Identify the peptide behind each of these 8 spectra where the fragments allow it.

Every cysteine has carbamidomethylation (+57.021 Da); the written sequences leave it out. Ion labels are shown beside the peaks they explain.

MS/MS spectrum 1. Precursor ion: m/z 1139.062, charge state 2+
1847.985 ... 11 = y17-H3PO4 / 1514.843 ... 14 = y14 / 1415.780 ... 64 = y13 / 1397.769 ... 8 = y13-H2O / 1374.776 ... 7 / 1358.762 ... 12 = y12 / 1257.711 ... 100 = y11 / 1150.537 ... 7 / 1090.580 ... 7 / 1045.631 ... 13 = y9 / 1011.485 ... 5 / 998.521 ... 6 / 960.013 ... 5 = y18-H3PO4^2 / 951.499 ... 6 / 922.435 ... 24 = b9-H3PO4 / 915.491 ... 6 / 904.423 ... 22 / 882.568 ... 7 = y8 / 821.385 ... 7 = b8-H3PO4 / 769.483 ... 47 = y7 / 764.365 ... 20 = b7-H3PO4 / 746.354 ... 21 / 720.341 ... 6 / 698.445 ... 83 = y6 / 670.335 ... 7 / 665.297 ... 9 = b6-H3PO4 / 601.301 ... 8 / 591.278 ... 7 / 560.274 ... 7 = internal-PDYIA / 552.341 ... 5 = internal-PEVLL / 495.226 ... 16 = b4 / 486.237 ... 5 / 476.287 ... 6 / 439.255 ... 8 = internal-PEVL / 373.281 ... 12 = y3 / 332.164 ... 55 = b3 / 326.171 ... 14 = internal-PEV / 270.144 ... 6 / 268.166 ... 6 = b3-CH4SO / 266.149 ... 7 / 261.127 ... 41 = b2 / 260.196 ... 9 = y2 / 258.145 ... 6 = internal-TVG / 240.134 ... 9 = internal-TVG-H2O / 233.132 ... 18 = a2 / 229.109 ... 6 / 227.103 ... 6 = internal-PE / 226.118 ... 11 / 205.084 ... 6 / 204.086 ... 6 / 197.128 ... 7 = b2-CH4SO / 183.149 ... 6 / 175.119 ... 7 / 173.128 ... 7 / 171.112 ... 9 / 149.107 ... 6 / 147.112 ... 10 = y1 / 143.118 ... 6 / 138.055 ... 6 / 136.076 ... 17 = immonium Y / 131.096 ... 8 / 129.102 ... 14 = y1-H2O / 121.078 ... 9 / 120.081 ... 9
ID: M(+15.99)LAYS(+79.97)TVGTPDYIAPEVLLK
Probability correct: 75%
Could also be: M(+15.99)LAYST(+79.97)VGTPDYIAPEVLLK [20%]
Same sequence; the site is what is uncertain.

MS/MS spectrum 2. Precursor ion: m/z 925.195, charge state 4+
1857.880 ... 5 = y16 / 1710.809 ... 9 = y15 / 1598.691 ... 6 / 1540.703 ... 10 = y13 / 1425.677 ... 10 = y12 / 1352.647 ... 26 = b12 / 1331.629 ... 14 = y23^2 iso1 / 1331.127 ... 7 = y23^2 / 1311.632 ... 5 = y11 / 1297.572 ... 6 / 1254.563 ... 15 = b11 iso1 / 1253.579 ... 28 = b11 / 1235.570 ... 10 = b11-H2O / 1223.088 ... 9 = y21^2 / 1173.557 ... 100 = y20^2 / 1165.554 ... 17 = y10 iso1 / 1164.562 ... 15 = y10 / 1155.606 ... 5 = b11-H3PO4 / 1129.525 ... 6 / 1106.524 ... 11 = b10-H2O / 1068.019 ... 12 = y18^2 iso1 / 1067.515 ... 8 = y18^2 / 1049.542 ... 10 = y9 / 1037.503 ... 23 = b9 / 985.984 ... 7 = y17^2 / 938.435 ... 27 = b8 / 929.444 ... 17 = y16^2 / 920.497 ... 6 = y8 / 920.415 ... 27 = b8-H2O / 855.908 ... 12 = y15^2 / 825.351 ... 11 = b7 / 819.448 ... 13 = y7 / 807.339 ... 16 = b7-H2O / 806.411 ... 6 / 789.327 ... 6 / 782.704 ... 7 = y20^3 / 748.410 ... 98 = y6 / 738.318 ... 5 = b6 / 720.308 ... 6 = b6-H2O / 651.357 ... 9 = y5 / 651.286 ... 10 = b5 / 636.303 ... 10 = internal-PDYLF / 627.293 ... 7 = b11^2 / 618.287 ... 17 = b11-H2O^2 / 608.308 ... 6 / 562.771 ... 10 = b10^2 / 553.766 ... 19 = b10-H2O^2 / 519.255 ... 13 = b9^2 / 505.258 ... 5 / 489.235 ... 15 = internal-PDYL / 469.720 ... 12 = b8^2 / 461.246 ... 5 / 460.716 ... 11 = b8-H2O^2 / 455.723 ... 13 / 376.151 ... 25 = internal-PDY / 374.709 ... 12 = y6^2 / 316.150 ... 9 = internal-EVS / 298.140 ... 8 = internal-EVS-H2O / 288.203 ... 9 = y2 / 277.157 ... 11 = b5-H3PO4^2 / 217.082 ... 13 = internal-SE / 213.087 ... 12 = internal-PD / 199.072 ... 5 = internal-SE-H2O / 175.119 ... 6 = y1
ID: VRS(+79.97)EVSSIVSEVPDYLFGLDNFDETAPPHELR
Probability correct: 98%
Could also be: none close
Modifications: phosphorylation on S3; Molecular formula: C161H246N41O57P; Theoretical neutral mass: 3696.7349 Da; Matched intensity: 94%

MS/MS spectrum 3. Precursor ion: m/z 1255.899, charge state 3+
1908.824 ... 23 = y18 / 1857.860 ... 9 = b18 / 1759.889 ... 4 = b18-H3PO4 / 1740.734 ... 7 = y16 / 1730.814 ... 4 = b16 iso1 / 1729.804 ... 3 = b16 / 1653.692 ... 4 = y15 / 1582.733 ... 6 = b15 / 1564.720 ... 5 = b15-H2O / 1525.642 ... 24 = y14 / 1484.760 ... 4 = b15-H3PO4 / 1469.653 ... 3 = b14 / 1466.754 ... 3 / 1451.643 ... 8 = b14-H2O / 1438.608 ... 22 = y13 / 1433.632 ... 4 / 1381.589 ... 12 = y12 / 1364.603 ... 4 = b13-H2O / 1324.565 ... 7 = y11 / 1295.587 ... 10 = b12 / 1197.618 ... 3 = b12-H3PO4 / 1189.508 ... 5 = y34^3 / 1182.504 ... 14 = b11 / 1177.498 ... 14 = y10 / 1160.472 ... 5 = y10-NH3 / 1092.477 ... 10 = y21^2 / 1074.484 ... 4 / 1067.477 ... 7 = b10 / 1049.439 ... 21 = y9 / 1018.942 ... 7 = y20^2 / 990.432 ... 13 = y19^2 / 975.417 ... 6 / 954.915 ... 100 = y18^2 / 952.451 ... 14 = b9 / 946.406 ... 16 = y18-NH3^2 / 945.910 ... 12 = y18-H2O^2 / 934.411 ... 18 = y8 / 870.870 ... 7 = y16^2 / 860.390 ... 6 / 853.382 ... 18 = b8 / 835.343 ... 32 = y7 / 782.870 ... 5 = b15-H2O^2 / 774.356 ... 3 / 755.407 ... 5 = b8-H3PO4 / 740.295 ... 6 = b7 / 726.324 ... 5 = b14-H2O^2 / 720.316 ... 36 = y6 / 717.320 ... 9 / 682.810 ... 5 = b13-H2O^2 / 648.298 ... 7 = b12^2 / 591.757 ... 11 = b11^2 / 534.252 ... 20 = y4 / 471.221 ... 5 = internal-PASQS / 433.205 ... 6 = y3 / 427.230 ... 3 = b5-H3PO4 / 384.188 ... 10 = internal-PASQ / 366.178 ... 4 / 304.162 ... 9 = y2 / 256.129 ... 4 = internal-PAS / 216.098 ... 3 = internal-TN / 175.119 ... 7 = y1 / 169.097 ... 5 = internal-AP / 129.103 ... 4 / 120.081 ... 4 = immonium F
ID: KAS(+79.97)SATNIVDDLSSIFGAPASQSGGFQDVDGETEER
Probability correct: 40%
Could also be: KASS(+79.97)ATNIVDDLSSIFGAPASQSGGFQDVDGETEER [40%]; KASSAT(+79.97)NIVDDLSSIFGAPASQSGGFQDVDGETEER [15%]
Same sequence; the site is what is uncertain.

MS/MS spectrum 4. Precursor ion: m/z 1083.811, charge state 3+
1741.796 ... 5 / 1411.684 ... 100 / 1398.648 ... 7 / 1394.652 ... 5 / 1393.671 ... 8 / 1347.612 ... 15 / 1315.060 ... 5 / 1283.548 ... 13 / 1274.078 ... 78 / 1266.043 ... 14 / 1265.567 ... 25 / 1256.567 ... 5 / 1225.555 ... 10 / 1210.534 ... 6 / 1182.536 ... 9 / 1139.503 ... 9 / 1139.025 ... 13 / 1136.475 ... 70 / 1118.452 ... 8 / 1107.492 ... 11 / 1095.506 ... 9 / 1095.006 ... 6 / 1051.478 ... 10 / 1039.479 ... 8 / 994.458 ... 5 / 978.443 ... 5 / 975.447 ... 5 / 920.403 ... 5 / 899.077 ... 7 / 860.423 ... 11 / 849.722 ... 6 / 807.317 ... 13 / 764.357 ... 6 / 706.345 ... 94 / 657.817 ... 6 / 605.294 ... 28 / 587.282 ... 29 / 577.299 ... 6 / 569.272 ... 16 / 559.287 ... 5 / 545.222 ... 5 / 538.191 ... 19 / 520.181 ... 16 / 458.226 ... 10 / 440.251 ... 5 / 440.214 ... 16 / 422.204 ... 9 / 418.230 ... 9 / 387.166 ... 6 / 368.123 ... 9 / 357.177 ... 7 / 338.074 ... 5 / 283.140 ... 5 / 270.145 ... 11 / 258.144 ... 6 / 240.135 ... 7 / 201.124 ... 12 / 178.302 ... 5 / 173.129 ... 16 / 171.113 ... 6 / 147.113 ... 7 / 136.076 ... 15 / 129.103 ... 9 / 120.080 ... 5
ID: no peptide assigned

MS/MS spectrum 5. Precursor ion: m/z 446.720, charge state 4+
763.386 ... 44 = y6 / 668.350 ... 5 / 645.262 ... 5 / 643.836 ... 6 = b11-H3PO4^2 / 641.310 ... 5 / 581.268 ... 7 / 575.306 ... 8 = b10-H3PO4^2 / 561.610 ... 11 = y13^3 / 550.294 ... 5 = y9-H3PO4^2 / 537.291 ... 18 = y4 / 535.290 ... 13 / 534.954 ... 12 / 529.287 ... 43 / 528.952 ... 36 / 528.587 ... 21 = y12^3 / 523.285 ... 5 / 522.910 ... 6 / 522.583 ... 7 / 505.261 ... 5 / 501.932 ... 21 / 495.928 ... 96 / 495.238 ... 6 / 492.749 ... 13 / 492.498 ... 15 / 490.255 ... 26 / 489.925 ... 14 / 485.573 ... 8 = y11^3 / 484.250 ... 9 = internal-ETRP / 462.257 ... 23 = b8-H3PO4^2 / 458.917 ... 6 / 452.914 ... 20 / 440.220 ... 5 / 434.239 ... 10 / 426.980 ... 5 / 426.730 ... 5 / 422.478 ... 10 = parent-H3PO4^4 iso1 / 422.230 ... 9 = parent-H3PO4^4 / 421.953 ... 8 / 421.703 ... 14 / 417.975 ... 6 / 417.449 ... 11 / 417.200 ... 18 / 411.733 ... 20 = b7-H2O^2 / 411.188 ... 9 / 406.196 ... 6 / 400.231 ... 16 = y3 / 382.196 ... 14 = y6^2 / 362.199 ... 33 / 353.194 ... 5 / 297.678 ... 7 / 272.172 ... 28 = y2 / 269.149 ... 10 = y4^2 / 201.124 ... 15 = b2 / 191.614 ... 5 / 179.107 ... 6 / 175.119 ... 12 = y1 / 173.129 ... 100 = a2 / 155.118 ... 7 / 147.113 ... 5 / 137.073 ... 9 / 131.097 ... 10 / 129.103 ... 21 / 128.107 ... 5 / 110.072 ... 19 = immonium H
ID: TVETRPRT(+79.97)PEHQPR
Probability correct: 75%
Could also be: TVET(+79.97)RPRTPEHQPR [20%]
Same sequence; the site is what is uncertain.

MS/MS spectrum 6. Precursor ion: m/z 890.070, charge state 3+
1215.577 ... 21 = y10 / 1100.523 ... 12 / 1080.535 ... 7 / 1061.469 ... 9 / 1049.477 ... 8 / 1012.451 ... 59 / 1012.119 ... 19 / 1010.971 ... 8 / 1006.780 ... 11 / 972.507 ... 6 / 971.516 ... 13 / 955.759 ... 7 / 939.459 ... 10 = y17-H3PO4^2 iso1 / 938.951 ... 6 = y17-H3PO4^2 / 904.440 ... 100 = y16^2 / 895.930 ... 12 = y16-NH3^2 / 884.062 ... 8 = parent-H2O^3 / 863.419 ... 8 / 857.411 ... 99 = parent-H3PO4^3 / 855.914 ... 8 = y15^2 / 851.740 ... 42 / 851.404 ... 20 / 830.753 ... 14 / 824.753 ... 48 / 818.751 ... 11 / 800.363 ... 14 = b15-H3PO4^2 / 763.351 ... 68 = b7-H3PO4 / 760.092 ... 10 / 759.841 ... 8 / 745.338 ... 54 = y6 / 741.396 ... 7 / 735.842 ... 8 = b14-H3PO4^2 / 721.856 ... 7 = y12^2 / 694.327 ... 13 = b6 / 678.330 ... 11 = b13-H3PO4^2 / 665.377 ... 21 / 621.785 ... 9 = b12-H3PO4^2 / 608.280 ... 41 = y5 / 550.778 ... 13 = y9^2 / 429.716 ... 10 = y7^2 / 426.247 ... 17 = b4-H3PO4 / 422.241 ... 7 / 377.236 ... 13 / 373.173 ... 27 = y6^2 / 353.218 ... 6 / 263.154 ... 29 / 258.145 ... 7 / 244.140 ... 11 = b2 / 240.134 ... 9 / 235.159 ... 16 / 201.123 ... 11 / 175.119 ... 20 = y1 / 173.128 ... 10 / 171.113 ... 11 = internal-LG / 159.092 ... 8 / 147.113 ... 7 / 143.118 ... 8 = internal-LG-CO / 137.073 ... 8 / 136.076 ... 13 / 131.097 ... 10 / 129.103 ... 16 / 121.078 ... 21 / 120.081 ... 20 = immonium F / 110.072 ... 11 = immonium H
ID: RSS(+79.97)LGLS(+79.97)PPGNNLDELLHGNFDR
Probability correct: 80%
Could also be: RS(+79.97)SLGLS(+79.97)PPGNNLDELLHGNFDR [20%]
Same sequence; the site is what is uncertain.

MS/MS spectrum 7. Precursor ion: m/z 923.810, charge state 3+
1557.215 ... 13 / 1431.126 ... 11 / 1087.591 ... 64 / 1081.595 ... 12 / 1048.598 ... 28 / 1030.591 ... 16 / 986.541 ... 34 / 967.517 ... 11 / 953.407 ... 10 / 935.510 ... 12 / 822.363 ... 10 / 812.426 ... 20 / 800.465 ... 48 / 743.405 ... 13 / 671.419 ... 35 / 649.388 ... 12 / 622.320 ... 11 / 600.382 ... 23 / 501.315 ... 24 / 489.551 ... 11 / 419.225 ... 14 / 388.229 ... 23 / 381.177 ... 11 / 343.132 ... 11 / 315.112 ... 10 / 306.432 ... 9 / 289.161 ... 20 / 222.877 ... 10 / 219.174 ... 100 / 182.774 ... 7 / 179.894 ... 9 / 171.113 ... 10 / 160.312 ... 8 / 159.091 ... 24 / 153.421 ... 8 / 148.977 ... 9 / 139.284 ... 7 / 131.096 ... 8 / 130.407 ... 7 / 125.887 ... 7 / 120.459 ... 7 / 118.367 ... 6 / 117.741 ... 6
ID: no reliable match

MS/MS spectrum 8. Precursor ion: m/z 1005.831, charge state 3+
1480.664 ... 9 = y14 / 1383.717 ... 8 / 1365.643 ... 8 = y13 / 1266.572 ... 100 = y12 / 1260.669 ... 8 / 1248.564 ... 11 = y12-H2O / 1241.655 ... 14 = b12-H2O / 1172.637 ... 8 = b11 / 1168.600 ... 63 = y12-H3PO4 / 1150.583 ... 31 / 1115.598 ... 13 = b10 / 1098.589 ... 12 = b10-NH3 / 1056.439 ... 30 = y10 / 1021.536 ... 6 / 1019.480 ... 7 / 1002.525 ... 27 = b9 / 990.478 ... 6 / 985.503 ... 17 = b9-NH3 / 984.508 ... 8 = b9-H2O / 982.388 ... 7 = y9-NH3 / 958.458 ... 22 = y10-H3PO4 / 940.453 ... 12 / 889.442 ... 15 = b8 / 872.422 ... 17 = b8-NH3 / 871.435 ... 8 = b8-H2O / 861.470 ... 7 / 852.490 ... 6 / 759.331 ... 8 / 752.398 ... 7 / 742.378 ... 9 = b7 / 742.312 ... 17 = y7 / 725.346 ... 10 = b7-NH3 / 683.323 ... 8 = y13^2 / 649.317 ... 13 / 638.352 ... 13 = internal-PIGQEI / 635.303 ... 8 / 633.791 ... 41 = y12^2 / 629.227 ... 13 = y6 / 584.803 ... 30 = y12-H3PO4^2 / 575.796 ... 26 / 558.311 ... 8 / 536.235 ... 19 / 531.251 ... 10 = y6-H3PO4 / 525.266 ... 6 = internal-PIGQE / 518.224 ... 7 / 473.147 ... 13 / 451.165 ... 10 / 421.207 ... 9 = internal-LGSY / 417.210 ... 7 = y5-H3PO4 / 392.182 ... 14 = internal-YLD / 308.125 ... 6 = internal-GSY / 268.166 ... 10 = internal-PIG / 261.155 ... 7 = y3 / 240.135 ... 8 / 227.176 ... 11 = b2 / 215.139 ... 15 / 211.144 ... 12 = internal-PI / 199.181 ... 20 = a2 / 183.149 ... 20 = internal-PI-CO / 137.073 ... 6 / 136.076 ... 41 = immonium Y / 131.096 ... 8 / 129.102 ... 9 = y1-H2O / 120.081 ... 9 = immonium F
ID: LINTDNAFLLGSYLDVPIGQEINSS(+79.97)GGK
Probability correct: 60%
Could also be: LINTDNAFLLGSYLDVPIGQEINS(+79.97)SGGK [40%]
Same sequence; the site is what is uncertain.

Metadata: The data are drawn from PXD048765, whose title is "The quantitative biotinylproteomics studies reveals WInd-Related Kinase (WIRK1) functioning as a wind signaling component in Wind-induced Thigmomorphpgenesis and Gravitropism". This one is from Arabidopsis thaliana. Instrument | Orbitrap Fusion Lumos.